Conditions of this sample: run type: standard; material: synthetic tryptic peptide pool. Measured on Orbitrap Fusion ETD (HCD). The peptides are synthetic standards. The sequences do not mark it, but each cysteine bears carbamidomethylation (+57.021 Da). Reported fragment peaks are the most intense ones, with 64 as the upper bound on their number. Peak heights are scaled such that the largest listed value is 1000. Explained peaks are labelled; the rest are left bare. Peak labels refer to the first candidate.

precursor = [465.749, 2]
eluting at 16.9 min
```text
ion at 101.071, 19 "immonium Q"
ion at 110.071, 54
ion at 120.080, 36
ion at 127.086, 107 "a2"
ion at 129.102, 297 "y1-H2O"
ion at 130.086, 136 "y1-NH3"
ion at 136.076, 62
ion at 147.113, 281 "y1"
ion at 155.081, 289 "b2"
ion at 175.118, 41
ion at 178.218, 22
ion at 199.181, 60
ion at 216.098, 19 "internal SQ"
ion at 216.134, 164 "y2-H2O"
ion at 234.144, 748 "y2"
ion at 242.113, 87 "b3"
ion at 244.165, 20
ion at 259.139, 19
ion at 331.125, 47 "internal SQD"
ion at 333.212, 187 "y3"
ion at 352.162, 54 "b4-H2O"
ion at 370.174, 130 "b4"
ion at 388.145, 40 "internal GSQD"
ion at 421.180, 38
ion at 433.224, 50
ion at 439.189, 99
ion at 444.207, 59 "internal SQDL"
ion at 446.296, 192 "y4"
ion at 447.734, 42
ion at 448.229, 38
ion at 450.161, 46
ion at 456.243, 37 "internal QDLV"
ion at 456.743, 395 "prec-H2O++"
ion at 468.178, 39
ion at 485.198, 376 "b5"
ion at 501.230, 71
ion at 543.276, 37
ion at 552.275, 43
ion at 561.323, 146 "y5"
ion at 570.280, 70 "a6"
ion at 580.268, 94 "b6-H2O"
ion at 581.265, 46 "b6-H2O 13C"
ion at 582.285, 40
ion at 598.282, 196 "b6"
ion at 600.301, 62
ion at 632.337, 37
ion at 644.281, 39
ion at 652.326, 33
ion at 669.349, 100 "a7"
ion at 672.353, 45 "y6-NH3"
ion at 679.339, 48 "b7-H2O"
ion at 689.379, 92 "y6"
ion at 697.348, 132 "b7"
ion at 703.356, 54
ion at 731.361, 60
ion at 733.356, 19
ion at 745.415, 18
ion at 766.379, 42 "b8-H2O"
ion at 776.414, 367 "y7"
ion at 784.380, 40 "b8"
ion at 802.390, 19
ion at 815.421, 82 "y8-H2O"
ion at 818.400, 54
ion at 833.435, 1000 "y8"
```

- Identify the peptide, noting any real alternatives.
  PGSQDLVSK
How sure: 99%

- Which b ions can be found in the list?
  b2, b3, b4, b5, b6, b7 and b8.

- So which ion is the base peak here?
  Peak m/z 833.435 -> y8: the last 8 residues (GSQDLVSK), charge 1+.